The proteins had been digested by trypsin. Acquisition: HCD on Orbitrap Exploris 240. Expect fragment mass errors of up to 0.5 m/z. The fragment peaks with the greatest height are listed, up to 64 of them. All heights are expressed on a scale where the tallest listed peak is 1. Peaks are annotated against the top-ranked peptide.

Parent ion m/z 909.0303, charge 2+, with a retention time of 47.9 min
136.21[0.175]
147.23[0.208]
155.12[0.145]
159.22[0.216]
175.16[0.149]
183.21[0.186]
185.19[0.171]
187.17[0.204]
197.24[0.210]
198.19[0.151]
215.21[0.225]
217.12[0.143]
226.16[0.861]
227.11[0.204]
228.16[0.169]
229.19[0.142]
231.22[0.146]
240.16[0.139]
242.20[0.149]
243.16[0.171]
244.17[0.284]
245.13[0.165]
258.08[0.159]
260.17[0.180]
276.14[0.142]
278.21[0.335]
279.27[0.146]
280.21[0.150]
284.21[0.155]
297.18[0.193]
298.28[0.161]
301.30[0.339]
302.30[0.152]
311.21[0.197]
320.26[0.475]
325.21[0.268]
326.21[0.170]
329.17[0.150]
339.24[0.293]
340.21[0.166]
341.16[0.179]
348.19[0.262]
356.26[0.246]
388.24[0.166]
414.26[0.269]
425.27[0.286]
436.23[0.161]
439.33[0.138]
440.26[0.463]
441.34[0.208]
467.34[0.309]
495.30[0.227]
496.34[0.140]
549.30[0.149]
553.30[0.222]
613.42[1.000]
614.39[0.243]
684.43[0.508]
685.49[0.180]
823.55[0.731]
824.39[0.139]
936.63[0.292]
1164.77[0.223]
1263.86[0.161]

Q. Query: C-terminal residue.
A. Residue: lysine (K).

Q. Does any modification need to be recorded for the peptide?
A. None to report.

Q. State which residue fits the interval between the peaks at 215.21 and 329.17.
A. They sit 113.96 apart, and that matches asparagine (N) (residue mass 114.04).

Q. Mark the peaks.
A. 613.42 -> y5 | 823.55 -> y7 | 301.30 -> a3 | 936.63 -> y8 | 614.39 -> y5 isotope | 215.21 -> b2 | 1164.77 -> y10 | 197.24 -> b2-18 | 147.23 -> y1 | 187.17 -> a2 | 311.21 -> b3-18 | 388.24 -> y3 | 1263.86 -> y11 | 329.17 -> b3 | 824.39 -> y7 isotope

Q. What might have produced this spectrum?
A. LTNPQVDILPLPQLQK [firm, 99%]

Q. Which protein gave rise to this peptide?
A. Uncharacterized protein LOC412607 isoform X1 (LOC412607, A0A7M7LR70), residues 1152 to 1167.

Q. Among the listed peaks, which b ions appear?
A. b2 and b3.

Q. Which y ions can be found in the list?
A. y1, y3, y5, y7, y8, y10 and y11.